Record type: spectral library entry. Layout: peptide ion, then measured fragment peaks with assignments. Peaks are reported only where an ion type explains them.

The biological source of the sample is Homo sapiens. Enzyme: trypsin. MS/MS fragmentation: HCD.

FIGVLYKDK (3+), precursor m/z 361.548
120.082	100	imm(F)
129.103	70	y(1)-18
130.087	5	y(1)-17
136.077	7	imm(Y)
147.114	6	y(1)
157.098	10	internal GV
171.114	4	internal IG
233.166	44	a(2)
244.131	7	y(2)-18
245.115	2	y(2)-17
261.161	4	b(2)
262.141	22	y(2)
270.183	10	internal IGV
277.156	3	y(4)^2
292.167	13	internal YK
318.183	3	b(3)
333.697	6	y(5)^2
372.227	9	y(3)-18
390.237	14	y(3)
405.253	4	internal LYK
407.195	7	internal YKD
520.280	12	internal LYKD
535.291	5	y(4)-18
553.302	34	y(4)
648.375	4	y(5)-18
666.386	37	y(5)
765.455	2	y(6)
822.477	9	y(7)
Est. probability: 0.99

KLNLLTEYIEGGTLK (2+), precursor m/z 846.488
129.103	85	y(1)-18
130.087	14	y(1)-17
147.114	19	y(1)
200.141	16	internal LN-28
224.177	19	b(2)-18
228.136	35	internal LN
242.188	22	b(2)
260.198	15	y(2)
338.219	15	b(3)-18
339.204	28	b(3)-17
341.220	42	internal LNL
418.268	12	y(4)
441.321	17	a(4)
452.290	20	b(4)-17
457.280	14	y(5)-18
469.316	19	b(4)
475.291	66	y(5)
554.405	20	a(5)
565.377	13	b(5)-17
582.402	23	b(5)
586.325	13	y(6)-18
604.334	38	y(6)
717.421	28	y(7)
880.482	39	y(8)
975.559	13	b(8)
991.516	12	y(9)-18
1009.528	32	y(9)
1088.635	12	b(9)
1092.563	15	y(10)-18
1110.575	100	y(10)
1223.661	54	y(11)
1336.740	14	y(12)
1450.790	25	y(13)
1563.879	12	y(14)
Est. probability: 0.99